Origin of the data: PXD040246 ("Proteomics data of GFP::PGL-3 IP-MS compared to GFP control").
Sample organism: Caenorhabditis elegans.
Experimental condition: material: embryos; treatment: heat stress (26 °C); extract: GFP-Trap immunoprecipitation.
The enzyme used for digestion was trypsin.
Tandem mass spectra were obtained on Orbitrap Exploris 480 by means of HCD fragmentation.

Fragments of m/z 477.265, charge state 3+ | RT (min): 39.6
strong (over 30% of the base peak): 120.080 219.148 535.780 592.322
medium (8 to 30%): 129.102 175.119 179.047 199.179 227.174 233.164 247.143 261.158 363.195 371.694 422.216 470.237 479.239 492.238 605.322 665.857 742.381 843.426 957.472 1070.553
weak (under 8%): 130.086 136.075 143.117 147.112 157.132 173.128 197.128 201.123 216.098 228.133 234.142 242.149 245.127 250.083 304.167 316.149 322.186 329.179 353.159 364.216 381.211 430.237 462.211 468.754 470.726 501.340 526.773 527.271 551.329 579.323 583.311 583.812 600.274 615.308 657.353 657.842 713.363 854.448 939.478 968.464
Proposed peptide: VFLLNTHLESTR
Certainty: 99%
Formula: C64H104N18O19
Protein: 5'-tyrosyl-DNA phosphodiesterase (tdpt-1, Q9XWG3)
Measured neutral mass: 1428.773 Da
Order not shown by the fragments: S10-T11
Explained peaks: 120.080 immonium F, 175.119 y1, 199.179 int(LL-CO), 216.098 int(NT), 219.148 a2, 227.174 int(LL), 228.133 int(LN), 233.164 int(FL-CO), 247.143 b2, 261.158 int(FL), 329.179 int(LNT), 363.195 y3, 371.694 y6++, 422.216 y7++, 470.237 y8-H2O++, 470.726 y8-NH3++, 479.239 y8++, 492.238 y4, 526.773 y9-H2O++, 527.271 y9-NH3++, 535.780 y9++, 583.311 y10-H2O++, 583.812 y10-NH3++, 592.322 y10++, 605.322 y5, 665.857 y11++, 742.381 y6, 843.426 y7, 957.472 y8, 1070.553 y9